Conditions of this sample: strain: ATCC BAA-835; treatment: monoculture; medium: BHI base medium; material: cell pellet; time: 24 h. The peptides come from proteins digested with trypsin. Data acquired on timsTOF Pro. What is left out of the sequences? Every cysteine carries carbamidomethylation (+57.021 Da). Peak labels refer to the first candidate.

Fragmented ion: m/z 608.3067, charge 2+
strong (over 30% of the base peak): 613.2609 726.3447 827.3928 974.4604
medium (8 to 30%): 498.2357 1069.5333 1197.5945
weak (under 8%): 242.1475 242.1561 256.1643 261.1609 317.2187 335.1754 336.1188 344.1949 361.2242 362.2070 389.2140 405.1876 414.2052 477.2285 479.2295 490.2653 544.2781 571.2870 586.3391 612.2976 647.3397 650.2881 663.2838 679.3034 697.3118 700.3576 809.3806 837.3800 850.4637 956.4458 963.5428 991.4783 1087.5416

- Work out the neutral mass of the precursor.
  Neutral mass: 1214.599 Da; formula: (m/z − 1.00728) × 2.

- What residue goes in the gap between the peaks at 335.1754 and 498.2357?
  The match is tyrosine (Y): gap 163.0603, residue mass 163.0633.

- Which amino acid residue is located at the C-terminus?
  Lysine (K).

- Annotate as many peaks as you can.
  y3 at 335.18 | y4 at 498.24 | y5 at 613.26 | y6 at 726.34 | y7 at 827.39 | y7++ at 414.21 | y8 at 974.46 | y9 at 1087.54 | y9++ at 544.28 | b3 at 242.15 | b4 at 389.21 | b5 at 490.27 | y7-H2O at 809.38 | y8-H2O at 956.45 | y8-NH3++ at 479.23 | y9-H2O at 1069.53 | y10-NH3++ at 571.29 | b7-H2O at 700.36 | a4 at 361.22 | int LF at 261.16 | int DYG at 336.12 | int LFT-H2O at 344.19 | int LFT at 362.21 | int FTID at 477.23

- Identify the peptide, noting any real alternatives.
  * GALFTIDYGMK | 0.99